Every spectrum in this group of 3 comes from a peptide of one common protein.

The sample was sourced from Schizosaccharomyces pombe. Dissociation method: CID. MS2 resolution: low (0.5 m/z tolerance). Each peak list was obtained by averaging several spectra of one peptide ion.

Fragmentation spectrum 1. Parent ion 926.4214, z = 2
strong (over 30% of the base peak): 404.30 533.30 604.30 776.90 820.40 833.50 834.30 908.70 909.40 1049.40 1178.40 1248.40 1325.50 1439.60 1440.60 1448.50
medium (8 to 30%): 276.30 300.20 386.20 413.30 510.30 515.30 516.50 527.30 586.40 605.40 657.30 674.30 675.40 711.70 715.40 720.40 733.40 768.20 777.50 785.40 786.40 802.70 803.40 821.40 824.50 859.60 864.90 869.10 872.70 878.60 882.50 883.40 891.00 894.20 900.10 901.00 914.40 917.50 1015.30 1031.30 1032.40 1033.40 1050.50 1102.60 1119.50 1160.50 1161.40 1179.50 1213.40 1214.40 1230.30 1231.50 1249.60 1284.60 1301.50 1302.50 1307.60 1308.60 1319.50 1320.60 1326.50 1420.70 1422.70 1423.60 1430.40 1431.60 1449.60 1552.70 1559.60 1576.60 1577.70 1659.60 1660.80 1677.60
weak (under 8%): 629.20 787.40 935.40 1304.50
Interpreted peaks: 404.30 y_3 +QTR, 533.30 y_4 +E, 604.30 y_5 +A, 733.40 y_6 +E, 820.40 y_7 +S, 935.40 y_8 +D, 1049.40 y_9 +N, 1178.40 y_10 +E, 1325.50 y_11 +F, 1439.60 y_12 +N, 720.40 y_12++, 1552.70 y_13 +L, 776.90 y_13++, 833.50 y_14++ +L, 869.10 y_15++ +A, 300.20 b_3 +DAL, 413.30 b_4 +L, 527.30 b_5 +N, 674.30 b_6 +F, 803.40 b_7 +E, 1032.40 b_9 +ND, 1119.50 b_10 +S, 1248.40 b_11 +E, 1319.50 b_12 +A, 1448.50 b_13 +E, 1576.60 b_14 +Q, 1677.60 b_15 +T, 386.20 y_3-H2O, 1160.50 y_10-H2O, 510.30 b_5-NH3, 657.30 b_6-NH3, 785.40 b_7-H2O, 786.40 b_7-NH3, 1231.50 b_11-NH3, 1301.50 b_12-H2O, 1302.50 b_12-NH3, 1431.60 b_13-NH3, 1559.60 b_14-NH3, 1659.60 b_15-H2O, 605.40 y_5 isotope, 675.40 b_6 isotope, 787.40 b_7-NH3 isotope, 821.40 y_7 isotope, 1033.40 b_9 isotope, 1050.50 y_9 isotope, 1179.50 y_10 isotope, 1249.60 b_11 isotope, 1320.60 b_12 isotope, 1326.50 y_11 isotope, 1440.60 y_12 isotope, 1449.60 b_13 isotope, 1577.70 b_14 isotope
Candidate: DALLNFENDSEAEQTR
Estimated confidence: 99%
Alternatives: none in contention

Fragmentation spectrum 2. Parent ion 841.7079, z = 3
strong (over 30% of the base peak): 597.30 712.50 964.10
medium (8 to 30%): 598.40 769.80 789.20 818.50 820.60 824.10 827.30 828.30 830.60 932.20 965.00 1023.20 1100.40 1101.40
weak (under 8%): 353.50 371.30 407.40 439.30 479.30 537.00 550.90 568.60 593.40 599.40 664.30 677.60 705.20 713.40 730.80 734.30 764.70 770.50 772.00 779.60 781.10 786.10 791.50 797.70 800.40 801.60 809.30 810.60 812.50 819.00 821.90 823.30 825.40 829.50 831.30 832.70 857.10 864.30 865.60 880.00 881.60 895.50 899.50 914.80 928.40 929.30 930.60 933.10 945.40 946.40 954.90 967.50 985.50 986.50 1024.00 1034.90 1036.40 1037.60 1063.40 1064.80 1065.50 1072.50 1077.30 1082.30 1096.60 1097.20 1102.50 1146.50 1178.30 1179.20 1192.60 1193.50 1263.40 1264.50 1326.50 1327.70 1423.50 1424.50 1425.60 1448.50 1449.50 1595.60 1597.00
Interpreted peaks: 371.30 y_3 +PVR, 597.30 y_5 +PE, 1326.50 y_12, 781.10 y_14++ +HP, 830.60 y_15++ +V, 930.60 y_17++ +AE, 1023.20 y_19++ +GQ, 1096.60 y_20++ +M[+15.9949], 664.30 b_6, 864.30 b_8 +AE, 769.80 b_14++, 964.10 b_18++, 946.40 b_9-NH3, 1100.40 y_10 or b_10, 598.40 y_5 isotope, 1327.70 y_12 isotope
Candidate: APYM[+15.9949]GQAEVHPPEDESGDPEPVR
Estimated confidence: 99%
Alternatives: none in contention

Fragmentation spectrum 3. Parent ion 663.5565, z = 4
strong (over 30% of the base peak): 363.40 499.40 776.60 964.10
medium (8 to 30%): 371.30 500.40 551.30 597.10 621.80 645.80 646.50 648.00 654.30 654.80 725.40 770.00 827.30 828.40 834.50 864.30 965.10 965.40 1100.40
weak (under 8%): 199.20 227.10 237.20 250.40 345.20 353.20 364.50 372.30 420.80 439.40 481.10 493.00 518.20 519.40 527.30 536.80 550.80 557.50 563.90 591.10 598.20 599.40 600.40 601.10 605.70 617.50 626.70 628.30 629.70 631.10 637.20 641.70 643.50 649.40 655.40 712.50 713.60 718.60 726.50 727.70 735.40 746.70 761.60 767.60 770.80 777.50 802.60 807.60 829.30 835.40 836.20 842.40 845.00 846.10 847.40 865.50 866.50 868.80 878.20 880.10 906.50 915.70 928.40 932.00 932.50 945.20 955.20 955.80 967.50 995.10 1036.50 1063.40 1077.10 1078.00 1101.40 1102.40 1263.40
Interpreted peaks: 499.40 y_4, 628.30 y_5 +E, 725.40 y_6 +P, 363.40 y_6++, 776.60 y_14++, 845.00 y_15++ +H, 735.40 b_7, 864.30 b_8 +E, 1100.40 b_10 +VH, 648.00 b_12++ +PP, 770.00 b_14++ +ED, 834.50 b_15++ +E, 906.50 b_17++ +SG, 964.10 b_18++ +D, 500.40 y_4 isotope, 726.50 y_6 isotope, 1101.40 b_10 isotope
Candidate: APYM[+15.9949]GQAEVHPPEDESGDPEPVRK
Estimated confidence: 99%
Alternatives: none in contention

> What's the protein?
Clathrin light chain (clc1, Q9USP6).

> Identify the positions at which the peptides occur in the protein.
DALLNFENDSEAEQTR (50-65), APYMGQAEVHPPEDESGDPEPVR (88-110), APYMGQAEVHPPEDESGDPEPVRK (88-111).

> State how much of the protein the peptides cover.
17% (40 of 229 residues).